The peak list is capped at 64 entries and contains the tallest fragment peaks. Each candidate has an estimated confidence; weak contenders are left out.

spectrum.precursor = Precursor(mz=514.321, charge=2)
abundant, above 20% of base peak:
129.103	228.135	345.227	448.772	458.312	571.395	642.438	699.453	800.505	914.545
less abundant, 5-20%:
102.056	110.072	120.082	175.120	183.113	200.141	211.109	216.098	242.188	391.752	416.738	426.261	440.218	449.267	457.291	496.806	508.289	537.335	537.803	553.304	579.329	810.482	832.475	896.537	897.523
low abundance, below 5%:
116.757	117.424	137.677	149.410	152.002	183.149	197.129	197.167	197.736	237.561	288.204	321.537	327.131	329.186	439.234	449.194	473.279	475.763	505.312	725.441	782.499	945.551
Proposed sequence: LNTGAILGLR
Estimated confidence: 99%
Modified residues: none
Share of listed intensity explained: 72%
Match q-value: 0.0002
Protein: Sulfate transporter (C3Y92_07340, A0A4V0YQP8)
Stretches of unproven order: none
Matched peaks:
y1	175.12
y2	288.20
y3	345.23
y4	458.31
y5	571.40
y6	642.44
y7	699.45
y8	800.51
y9	914.55
b2	228.14
b3	329.19
y8-H2O	782.50
y8-H2O 2+	391.75
y9-H2O	896.54
y9-NH3	897.52
y9-H2O 2+	448.77
y9-NH3 2+	449.27
b2-NH3	211.11
b5-H2O	439.23
b5-NH3	440.22
b6-NH3	553.30
a2	200.14
parent-H2O 2+	505.31
int(NT)	216.10

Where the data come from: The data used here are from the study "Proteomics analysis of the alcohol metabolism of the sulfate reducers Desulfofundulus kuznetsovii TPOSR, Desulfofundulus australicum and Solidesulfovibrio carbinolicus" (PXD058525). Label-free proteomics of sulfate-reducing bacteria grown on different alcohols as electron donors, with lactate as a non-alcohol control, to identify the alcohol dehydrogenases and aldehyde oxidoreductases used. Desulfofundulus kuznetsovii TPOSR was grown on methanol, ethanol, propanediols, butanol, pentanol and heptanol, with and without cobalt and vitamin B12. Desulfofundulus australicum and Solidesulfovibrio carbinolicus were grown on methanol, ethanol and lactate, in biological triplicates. The sample: material: cells; genotype: wild type; treatment: electron donor: ethanol; dose: 20 mM; medium: sulfate basal medium with cobalt and vitamin B12; time: mid-exponential phase. Cleavage enzyme: trypsin. MS2 spectra: HCD, acquired on Orbitrap Exploris 480.